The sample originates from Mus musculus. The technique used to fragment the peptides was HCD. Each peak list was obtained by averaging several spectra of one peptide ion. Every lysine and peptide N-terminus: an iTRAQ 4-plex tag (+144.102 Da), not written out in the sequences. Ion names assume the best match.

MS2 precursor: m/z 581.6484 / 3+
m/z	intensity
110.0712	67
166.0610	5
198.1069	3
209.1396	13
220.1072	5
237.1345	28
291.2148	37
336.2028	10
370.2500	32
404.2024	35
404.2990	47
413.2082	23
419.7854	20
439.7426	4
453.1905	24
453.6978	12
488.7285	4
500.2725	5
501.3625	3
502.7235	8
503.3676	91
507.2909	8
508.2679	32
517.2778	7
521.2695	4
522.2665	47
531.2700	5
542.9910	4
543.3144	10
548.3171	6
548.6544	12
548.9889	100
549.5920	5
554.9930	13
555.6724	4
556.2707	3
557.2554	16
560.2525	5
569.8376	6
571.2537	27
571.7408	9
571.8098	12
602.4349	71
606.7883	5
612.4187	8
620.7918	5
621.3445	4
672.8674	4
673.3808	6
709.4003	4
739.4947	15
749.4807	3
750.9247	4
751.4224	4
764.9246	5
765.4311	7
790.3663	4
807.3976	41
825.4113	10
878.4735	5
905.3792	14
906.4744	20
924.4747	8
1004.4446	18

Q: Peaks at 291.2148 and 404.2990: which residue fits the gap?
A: Delta = 113.0842; match: leucine or isoleucine (L/I) (residue mass 113.0841).

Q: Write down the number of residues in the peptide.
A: Peptide length = 12 residues.

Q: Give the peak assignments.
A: y1 +K 291.21, y2 +L 404.30, y3 +V 503.37, y4 +V 602.43, y5 +H 739.49, y5++ 370.25, y6++ +V 419.79, y9++ +GQD 569.84, b6 905.38, b6++ 453.19, b7 +V 1004.44, b7++ 502.72, b8++ +H 571.25, b9++ +V 620.79, b3-H3PO4 507.29, b6-H3PO4 807.40, b6-H3PO4++ 404.20, b7-H3PO4 906.47, b8-H3PO4++ 522.27, parent-H3PO4+++ 548.99, int VH-CO 209.14, int VH 237.13, int VHV 336.20, Imm-H 110.07, b6++ isotope 453.70

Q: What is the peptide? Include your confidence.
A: {"RHS[Phospho]GQDVHVVLK": "99%"}

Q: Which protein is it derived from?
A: NSFL1 cofactor p47 (Nsfl1c, Q9CZ44), residues 174 to 185.